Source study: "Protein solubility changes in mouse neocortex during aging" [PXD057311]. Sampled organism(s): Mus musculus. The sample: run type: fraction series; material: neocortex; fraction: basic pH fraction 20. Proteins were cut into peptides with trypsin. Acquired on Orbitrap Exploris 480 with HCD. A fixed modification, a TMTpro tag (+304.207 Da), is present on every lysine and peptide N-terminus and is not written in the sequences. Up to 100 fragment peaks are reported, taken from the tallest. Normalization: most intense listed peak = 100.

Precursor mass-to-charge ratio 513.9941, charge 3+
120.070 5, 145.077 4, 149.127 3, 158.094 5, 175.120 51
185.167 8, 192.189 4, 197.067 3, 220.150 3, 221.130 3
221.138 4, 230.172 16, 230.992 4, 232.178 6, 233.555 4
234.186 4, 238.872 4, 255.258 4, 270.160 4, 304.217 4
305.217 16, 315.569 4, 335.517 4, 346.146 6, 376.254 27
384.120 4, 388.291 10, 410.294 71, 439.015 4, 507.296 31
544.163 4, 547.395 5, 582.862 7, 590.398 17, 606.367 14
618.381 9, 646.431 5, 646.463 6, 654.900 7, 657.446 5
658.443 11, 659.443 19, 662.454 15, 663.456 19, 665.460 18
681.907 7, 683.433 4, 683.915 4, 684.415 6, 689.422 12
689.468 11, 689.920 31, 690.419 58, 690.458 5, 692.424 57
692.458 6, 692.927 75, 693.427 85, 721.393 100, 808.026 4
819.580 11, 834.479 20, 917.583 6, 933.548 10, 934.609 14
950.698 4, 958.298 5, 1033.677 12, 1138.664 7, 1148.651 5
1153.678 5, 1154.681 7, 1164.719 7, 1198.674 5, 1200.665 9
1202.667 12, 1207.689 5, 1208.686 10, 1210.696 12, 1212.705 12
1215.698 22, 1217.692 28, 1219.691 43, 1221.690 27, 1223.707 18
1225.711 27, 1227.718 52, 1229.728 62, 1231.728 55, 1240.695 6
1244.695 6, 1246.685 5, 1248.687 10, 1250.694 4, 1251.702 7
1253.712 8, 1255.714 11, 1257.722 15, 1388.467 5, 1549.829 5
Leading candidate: AMVDIVKR (confident)
Modifications: only the fixed ones; Calculated mass: 1538.9464 Da; Matched intensity: 29%; Backbone bonds with an ion: 7 of 7; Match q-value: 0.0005; Source protein: Metabotropic glutamate receptor 5 (Grm5, Q3UVX5); Organism: Mus musculus; Neutral mass: 1538.960 Da
What each peak is: 175.120: y1, 304.217: y2(2+), 819.580: y4, 410.294: y4(2+), 934.609: y5, 1033.677: y6, 1164.719: y7, 582.862: y7(2+), 376.254: b1, 507.296: b2, 606.367: b3, 721.393: b4, 834.479: b5, 933.548: b6, 683.433: b7(2+), 158.094: y1-17, 590.398: y2-17, 689.468: y3-17, 917.583: y5-17, 346.146: int(MVD), 305.217: whole tag